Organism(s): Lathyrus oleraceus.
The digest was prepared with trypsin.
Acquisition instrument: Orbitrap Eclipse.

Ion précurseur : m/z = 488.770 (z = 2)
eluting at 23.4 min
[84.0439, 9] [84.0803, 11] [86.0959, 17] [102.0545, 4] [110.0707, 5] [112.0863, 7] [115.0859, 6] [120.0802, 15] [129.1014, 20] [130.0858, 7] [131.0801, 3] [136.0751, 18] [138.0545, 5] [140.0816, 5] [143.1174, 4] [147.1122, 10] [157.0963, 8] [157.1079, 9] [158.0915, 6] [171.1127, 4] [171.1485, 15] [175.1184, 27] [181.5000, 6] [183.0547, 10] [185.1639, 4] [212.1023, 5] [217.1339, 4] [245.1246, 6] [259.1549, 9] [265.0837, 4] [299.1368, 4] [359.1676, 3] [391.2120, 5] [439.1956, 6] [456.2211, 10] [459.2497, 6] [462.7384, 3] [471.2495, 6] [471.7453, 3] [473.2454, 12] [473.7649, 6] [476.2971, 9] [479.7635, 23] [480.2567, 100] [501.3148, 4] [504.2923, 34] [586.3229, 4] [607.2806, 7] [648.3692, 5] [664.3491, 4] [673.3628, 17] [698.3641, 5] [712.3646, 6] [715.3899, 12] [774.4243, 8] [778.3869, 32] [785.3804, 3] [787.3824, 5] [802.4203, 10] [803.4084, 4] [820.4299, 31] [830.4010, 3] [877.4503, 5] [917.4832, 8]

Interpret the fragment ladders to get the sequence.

Precursor m/z 488.770 at 2+ works out to 975.525 Da neutral mass.

Series: y; read from: C-terminus; start: water plus a proton (19.018):
y1 175.1184: +156.1006 = R
y? 473.2454: +298.1270 = a gap (residues unknown)
y? 673.3628: +200.1174 = a gap, perhaps L/I + S, or T + V
y? 820.4299: +147.0671 = F
Last y ion to MH+: 156.10 = R

Here is the b series, read from the N-terminus and starting from a proton (1.007):
b? 391.2120: +390.2047 = a gap (residues unknown)
b? 504.2923: +113.0803 = L/I
b? 715.3899: +211.0976 = a gap, perhaps N + P
b? 802.4203: +87.0304 = S
Last b -> MH+ - H2O (whole peptide): 156.10 = R

Between the cleavages of b 391.2120 and y 673.3628, by the precursor mass: 87.03 = S

Putting the steps together: RFSL<211.0976>SR. This is not a full sequence. Each L may be isoleucine.

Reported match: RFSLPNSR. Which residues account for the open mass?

The gap of 211.0976 is PN, calculated 211.096.
Total: 975.525 Da calculated, 975.525 Da from the precursor.

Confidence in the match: confident, 99%
Matched peaks: 86.0959 L/I immonium, 112.0863 R-NH3 immonium, 120.0802 F immonium, 157.1079 y1-H2O, 158.0915 y1-NH3, 175.1184 y1, 212.1023 internal-PN, 245.1246 y2-NH3, 299.1368 internal-PNS, 359.1676 y3-NH3, 391.2120 b3, 456.2211 y4-NH3, 473.2454 y4, 476.2971 a4, 479.7635 parent-H2O++, 480.2567 parent-NH3++, 504.2923 b4, 673.3628 y6, 698.3641 b6-NH3, 715.3899 b6, 774.4243 a7, 802.4203 b7, 803.4084 y7-NH3, 820.4299 y7